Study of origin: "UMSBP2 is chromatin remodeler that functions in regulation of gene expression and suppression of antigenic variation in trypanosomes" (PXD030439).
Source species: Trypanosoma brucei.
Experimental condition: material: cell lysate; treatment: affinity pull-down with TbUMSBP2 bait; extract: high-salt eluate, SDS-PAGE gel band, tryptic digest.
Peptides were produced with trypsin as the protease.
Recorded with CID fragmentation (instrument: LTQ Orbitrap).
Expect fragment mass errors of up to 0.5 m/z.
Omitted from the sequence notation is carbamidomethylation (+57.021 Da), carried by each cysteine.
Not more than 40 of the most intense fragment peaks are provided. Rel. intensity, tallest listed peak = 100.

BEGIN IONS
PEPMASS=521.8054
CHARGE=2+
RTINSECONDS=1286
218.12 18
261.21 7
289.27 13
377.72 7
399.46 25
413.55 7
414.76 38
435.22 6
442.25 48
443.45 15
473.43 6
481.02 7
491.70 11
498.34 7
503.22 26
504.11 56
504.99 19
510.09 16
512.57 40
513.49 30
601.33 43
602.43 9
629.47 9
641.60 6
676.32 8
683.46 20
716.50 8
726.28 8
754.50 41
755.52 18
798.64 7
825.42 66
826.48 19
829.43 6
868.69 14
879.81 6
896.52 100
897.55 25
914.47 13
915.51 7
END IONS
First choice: GRLDGALAAAK [99%]
Modified residues: none
Calculated monoisotopic mass: 1041.5931 Da
Mass error: +3.0 ppm
Backbone bonds with an ion: 8 of 10
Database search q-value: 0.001
Species: Trypanosoma brucei
Neutral mass: 1041.596 Da
Residues the ladder does not order: G1-R2, G5-A6
Explained peaks: 896.52: b10, 825.42: b9, 442.25: b4, 601.33: y7, 754.50: b8, 512.57: parent-H2O^2, 897.55: b10 M+1, 683.46: b7, 826.48: b9 M+1, 755.52: b8 M+1, 218.12: y2, 289.27: y3, 602.43: y7 M+1, 716.50: y8, 377.72: b8^2, 473.43: y5, 829.43: y9